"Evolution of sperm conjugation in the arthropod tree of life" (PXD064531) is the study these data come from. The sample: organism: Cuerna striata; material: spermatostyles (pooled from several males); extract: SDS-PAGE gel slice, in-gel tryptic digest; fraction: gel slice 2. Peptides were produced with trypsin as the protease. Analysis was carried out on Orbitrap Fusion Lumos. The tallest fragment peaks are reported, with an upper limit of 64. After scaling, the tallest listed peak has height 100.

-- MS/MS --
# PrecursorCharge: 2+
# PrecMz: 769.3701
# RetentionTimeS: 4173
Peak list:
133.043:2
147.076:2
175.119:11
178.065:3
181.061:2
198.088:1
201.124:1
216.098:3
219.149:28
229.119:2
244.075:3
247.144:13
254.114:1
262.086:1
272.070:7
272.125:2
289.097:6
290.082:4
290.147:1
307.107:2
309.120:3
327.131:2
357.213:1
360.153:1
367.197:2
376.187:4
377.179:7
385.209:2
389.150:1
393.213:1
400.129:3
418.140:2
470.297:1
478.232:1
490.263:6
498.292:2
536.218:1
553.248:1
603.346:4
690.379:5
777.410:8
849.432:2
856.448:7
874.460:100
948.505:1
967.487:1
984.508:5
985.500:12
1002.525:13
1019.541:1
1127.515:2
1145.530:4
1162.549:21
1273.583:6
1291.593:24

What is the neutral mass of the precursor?
The value is 1536.726 Da, the product of (m/z − 1.00728) and 2.

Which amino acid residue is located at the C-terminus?
R, arginine.

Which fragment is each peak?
{"imm. C(cam)": 133.043, "y1": 175.119, "int(SL)": 201.124, "a2": 219.149, "int(VE)": 229.119, "b2": 247.144, "int(PSS-H2O)": 254.114, "int(EC(+57.02)-CO)": 262.086, "int(EC(+57.02)-H2O)": 272.070, "int(PSS)": 272.125, "int(C(+57.02)Q)": 289.097, "int(EC(+57.02))": 290.082, "y2": 290.147, "y3-NH3": 360.153, "b3": 376.187, "y3": 377.179, "int(PSSL)": 385.209, "int(VEC(+57.02))": 389.150, "int(EC(+57.02)Q-H2O)": 400.129, "int(EC(+57.02)Q)": 418.140, "y4": 490.263, "int(PSSLL)": 498.292, "b4": 536.218, "y5": 603.346, "y6": 690.379, "y7": 777.410, "y8-H2O": 856.448, "y8": 874.460, "y9-H2O": 984.508, "y9-NH3": 985.500, "y9": 1002.525, "y10-NH3": 1145.530, "y10": 1162.549, "y11-H2O": 1273.583, "y11": 1291.593}

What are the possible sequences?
{"FVEC(+57.02)QPSSLLSDR": "99%"}

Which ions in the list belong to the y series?
y1, y2, y3, y4, y5, y6, y7, y8, y9, y10 and y11.

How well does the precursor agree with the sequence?
The error is +0.9 ppm, given a calculated m/z of 769.3694.